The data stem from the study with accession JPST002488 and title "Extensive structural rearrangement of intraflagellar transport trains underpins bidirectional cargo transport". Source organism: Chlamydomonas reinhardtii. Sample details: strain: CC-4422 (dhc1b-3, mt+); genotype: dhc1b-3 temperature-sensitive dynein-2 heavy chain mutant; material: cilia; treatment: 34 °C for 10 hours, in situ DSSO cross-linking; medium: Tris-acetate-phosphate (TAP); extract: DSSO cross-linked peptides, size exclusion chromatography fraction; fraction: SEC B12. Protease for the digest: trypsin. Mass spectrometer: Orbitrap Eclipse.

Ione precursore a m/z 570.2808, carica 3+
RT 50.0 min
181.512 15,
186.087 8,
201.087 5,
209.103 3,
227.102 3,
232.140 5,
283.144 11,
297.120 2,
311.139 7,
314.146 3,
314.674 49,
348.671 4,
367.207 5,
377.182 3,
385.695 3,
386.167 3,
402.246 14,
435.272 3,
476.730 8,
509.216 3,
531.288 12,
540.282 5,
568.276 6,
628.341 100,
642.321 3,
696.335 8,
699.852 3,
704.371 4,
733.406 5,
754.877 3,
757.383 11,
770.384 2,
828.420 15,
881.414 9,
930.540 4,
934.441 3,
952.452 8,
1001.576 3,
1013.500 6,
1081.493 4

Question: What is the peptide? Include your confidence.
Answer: YFSGLQGQAEPEGLGR
Assignment confidence: very high, 99%

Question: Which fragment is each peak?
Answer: y2+ = 232.140, y4+ = 402.246, y5+ = 531.288, y6+ = 628.341, y6++ = 314.674, y7+ = 757.383, y8+ = 828.420, y10+ = 1013.500, y14++ = 699.852, b2+ = 311.139, b5+ = 568.276, b6+ = 696.335, b8+ = 881.414, b9+ = 952.452, b10+ = 1081.493, b9-H2O+ = 934.441, a2+ = 283.144, a5+ = 540.282, internal QG = 186.087, internal AE = 201.087, internal EP = 227.102, internal QGQ = 314.146, internal GQAE = 386.167

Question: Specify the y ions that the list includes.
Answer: y2, y4, y5, y6, y7, y8, y10 and y14.

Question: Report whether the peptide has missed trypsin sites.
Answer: None were missed.

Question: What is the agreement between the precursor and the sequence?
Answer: The m/z should be 570.2812 in theory, so the error is -0.6 ppm.

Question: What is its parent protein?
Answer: EF-hand domain-containing protein (CHLRE_07g347050v5, A0A2K3DL29), residues 41 to 56 (not unique: other genes encoding it, 1).